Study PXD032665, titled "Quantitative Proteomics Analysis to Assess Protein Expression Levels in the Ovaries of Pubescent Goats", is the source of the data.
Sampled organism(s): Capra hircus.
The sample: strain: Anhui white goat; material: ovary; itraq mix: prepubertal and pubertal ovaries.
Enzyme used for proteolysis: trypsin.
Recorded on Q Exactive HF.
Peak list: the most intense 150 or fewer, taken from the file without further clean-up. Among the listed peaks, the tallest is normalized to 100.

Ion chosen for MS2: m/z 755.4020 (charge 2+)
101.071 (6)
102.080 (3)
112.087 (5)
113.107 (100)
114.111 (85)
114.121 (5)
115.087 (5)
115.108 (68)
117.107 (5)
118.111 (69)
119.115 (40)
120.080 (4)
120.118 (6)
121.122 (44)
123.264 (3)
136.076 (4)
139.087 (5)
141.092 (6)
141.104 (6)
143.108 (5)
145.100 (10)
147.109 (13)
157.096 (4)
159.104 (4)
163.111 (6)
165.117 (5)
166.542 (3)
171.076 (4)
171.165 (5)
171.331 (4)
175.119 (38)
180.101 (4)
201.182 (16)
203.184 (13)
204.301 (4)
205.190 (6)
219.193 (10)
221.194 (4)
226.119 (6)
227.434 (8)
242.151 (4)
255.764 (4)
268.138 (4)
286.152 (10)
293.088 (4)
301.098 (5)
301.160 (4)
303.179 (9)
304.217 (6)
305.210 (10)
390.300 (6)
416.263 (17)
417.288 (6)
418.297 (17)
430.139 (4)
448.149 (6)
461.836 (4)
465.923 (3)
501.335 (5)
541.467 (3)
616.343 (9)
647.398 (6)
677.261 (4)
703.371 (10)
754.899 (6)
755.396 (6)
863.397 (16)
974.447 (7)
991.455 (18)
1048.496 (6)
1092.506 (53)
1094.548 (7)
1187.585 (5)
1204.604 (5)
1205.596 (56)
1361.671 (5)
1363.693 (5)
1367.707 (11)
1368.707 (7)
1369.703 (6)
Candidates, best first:
- [iTRAQ8plex]-ITQC[Carbamidomethyl]SAEIQR: 0.99
Monoisotopic mass: 1508.7924 Da
Matched intensity: 66%
Bonds covered: 8 of 9
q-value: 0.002
Protein's organism: Capra hircus
Order taken from the database: A6-E7
Assigned peaks:
175.119 → y1
303.179 → y2
416.263 → y3
616.343 → y5
703.371 → y6
863.397 → y7
991.455 → y8
1092.506 → y9
418.297 → b1
647.398 → b3
1094.548 → b7
286.152 → y2-NH3
974.447 → y8-NH3
501.335 → b2-H2O
390.300 → a1
242.151 → int. IQ
448.149 → int. C[Carbamidomethyl]SAE
101.071 → imm Q
112.087 → imm R-NH3
113.107 → reporter ion
114.111 → reporter ion
114.121 → reporter ion
115.108 → reporter ion
117.107 → reporter ion
118.111 → reporter ion
119.115 → reporter ion
120.118 → reporter ion
121.122 → reporter ion